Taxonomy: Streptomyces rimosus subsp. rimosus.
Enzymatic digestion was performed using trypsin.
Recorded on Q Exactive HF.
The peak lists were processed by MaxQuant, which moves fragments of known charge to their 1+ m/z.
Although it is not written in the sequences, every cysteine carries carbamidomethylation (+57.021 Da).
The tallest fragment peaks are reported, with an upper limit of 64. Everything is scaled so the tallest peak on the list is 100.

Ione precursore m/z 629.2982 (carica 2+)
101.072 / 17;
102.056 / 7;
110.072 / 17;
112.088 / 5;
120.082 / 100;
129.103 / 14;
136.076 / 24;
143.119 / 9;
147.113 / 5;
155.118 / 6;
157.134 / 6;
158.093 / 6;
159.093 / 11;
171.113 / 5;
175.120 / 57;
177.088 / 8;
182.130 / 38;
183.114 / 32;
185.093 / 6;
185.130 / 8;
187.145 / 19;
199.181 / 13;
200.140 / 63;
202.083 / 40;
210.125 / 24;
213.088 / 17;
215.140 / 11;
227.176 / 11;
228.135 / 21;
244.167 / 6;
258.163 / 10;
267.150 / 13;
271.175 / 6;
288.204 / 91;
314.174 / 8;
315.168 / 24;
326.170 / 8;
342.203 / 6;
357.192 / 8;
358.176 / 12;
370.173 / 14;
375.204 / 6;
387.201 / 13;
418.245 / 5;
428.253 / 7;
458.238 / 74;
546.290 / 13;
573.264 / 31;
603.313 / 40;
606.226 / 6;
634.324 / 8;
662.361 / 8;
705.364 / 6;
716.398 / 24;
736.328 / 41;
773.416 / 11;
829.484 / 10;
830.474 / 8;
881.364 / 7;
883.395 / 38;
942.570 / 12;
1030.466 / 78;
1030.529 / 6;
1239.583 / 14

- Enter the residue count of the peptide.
  10 residues in total.

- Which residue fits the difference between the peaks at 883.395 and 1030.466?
  The separation is 147.071, consistent with phenylalanine (F) at residue mass 147.068.

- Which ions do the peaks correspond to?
  m/z 101.072: a1
m/z 112.088: immonium R-NH3
m/z 120.082: immonium F
m/z 136.076: immonium Y
m/z 158.093: y1-NH3
m/z 175.120: y1
m/z 185.093: internal-PD-CO
m/z 200.140: a2
m/z 210.125: b2-H2O
m/z 213.088: internal-PD
m/z 228.135: b2
m/z 357.192: b3-H2O
m/z 358.176: b3-NH3
m/z 370.173: y3-NH3
m/z 375.204: b3
m/z 387.201: y3
m/z 458.238: y4
m/z 573.264: y5
m/z 736.328: y6
m/z 883.395: y7
m/z 1030.466: y8

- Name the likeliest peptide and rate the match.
  1) QVFFYDAPDR (99%)

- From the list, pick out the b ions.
  b2 and b3.

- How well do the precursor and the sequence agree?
  The m/z should be 629.2986 in theory, so the error is -0.6 ppm.

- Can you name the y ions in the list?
  y1, y3, y4, y5, y6, y7 and y8.

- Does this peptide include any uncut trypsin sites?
  No missed sites.